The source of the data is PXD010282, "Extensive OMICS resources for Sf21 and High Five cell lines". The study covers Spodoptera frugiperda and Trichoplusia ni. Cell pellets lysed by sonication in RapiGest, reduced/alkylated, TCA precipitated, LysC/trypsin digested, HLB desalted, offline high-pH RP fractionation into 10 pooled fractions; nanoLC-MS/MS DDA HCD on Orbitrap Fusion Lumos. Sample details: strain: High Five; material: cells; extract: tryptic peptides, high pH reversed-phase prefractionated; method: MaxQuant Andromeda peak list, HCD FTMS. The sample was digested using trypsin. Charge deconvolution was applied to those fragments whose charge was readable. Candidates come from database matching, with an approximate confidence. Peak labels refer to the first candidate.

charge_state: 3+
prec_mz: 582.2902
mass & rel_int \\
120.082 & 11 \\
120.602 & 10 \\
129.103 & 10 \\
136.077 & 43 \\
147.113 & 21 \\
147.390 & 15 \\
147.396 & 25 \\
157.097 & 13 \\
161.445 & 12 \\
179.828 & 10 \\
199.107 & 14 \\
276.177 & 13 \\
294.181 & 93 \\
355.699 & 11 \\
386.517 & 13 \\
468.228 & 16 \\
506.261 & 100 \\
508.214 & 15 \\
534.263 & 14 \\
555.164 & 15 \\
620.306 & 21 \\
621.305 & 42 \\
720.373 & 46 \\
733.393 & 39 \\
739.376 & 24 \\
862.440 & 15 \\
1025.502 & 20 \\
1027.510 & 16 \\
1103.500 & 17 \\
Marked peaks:
147.113	y1 +K
294.181	y2 +F
506.261	y4 +PD
620.306	y5 +N
733.393	y6 +L
862.440	y7 +E
1025.502	y8 +Y
508.214	b5
621.305	b6 +L
720.373	b7 +V
129.103	y1-H2O
157.097	a2
120.082	F immonium
136.077	Y immonium
Call: SPDAHLVYELNPDFK
Estimated probability: 99%
Alternative assignments: none
Modifications: none
Theoretical neutral mass: 1743.8468 Da
Precursor error: +1.1 ppm
Intensity explained: 69%
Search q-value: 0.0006
Protein match: Asparagine--tRNA ligase, cytoplasmic (LOC113503013, A0A7E5WIQ6)
Position in protein: 374-388
Observed mass: 1743.849 Da